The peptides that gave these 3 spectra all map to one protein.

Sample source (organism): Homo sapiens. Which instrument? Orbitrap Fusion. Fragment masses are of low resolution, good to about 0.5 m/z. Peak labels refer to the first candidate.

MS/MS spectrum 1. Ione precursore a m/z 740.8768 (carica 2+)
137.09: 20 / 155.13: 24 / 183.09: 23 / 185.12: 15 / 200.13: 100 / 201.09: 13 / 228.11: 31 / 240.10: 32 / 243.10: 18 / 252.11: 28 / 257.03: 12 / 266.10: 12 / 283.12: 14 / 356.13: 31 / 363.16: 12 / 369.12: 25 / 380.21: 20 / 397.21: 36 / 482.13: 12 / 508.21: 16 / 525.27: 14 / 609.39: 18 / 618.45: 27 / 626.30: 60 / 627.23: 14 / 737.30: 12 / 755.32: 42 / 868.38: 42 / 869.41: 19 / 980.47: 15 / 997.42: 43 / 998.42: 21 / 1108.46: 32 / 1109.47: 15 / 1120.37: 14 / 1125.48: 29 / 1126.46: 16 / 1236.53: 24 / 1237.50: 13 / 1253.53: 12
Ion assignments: {"y(1) +K[Label:13C(6)15N(2)]": 155.13, "y(2) +Q": 283.12, "y(3) +N": 397.21, "y(4) +Q": 525.27, "y(5) +T": 626.30, "y(6) +E": 755.32, "y(7) +L": 868.38, "y(8) +E": 997.42, "y(9) +Q": 1125.48, "y(10) +Q": 1253.53, "b(2) +NL": 228.11, "b(3) +Q": 356.13, "y(1)-H2O": 137.09, "y(2)-NH3": 266.10, "y(3)-NH3": 380.21, "y(4)-NH3": 508.21, "y(6)-H2O": 737.30, "y(6)-H2O²⁺": 369.12, "y(8)-NH3": 980.47, "y(9)-NH3": 1108.46, "y(10)-NH3": 1236.53, "y(10)-H2O²⁺": 618.45, "a(2)": 200.13, "y(5) isotope": 627.23, "y(7) isotope": 869.41, "y(8) isotope": 998.42, "y(9)-NH3 isotope": 1109.47, "y(9) isotope": 1126.46, "y(10)-NH3 isotope": 1237.50}
Likeliest peptide: NLQQELETQNQK[Label:13C(6)15N(2)], probability 0.99

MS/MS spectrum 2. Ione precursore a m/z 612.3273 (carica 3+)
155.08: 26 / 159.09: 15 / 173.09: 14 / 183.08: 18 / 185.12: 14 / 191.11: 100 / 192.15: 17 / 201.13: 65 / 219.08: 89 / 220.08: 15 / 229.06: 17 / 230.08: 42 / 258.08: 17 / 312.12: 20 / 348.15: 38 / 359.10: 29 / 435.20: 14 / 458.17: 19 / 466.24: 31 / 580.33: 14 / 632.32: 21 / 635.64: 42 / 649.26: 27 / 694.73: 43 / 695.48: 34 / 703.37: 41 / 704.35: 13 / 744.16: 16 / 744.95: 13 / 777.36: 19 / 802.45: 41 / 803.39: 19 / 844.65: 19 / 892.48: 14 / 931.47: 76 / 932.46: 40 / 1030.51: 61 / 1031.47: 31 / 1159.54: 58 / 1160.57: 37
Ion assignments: {"y(1) +K[Label:13C(6)15N(2)]": 155.08, "y(3)²⁺ +VD": 185.12, "y(4) +P": 466.24, "y(5) +R[Label:13C(6)15N(4)]": 632.32, "y(6) +A": 703.37, "y(7) +V": 802.45, "y(8) +E": 931.47, "y(9) +V": 1030.51, "y(10) +E": 1159.54, "y(10)²⁺": 580.33, "y(12)²⁺ +TQ": 694.73, "y(13)²⁺ +V": 744.16, "y(15)²⁺ +AE": 844.65, "b(2) +FA": 219.08, "b(3) +E": 348.15, "a(2)": 191.11, "a(7)": 777.36, "y(6) isotope": 704.35, "y(7) isotope": 803.39, "y(8) isotope": 932.46, "y(9) isotope": 1031.47, "y(10) isotope": 1160.57}
Likeliest peptide: FAEVTQEVEVAR[Label:13C(6)15N(4)]PVDK[Label:13C(6)15N(2)], probability 0.99

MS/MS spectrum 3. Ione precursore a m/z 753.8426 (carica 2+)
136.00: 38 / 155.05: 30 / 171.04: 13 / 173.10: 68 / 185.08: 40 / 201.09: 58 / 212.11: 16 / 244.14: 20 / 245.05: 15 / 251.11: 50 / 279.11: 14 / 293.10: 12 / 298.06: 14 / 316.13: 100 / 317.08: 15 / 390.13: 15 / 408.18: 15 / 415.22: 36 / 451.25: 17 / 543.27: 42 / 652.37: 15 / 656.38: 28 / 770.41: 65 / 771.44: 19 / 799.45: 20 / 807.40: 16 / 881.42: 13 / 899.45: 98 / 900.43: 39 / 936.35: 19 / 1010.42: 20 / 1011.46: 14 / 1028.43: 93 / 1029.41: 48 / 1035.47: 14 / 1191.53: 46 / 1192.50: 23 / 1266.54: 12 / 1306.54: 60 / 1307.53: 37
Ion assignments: {"y(1) +R[Label:13C(6)15N(4)]": 185.08, "y(3) +VM": 415.22, "y(4) +Q": 543.27, "y(5) +L": 656.38, "y(6) +N": 770.41, "y(7) +E": 899.45, "y(8) +E": 1028.43, "y(9) +Y": 1191.53, "y(10) +D": 1306.54, "b(2) +AE": 201.09, "y(7)-H2O": 881.42, "y(8)-H2O": 1010.42, "b(3)-H2O": 298.06, "a(2)": 173.10, "a(4)": 451.25, "a(8)": 936.35, "y(2) or b(3)": 316.13, "imm(Y)": 136.00, "y(6) isotope": 771.44, "y(7) isotope": 900.43, "y(8) isotope": 1029.41, "y(9) isotope": 1192.50, "y(10) isotope": 1307.53}
Likeliest peptide: AEDYEENLQVMR[Label:13C(6)15N(4)], probability 0.99

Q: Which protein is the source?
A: Kinesin-like protein KIF23 (KIF23, Q02241).

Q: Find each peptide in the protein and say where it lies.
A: AEDYEENLQVMR (417-428), FAEVTQEVEVARPVDK (429-444), NLQQELETQNQK (588-599).

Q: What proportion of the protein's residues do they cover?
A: 40 of 960 residues, which is 4%.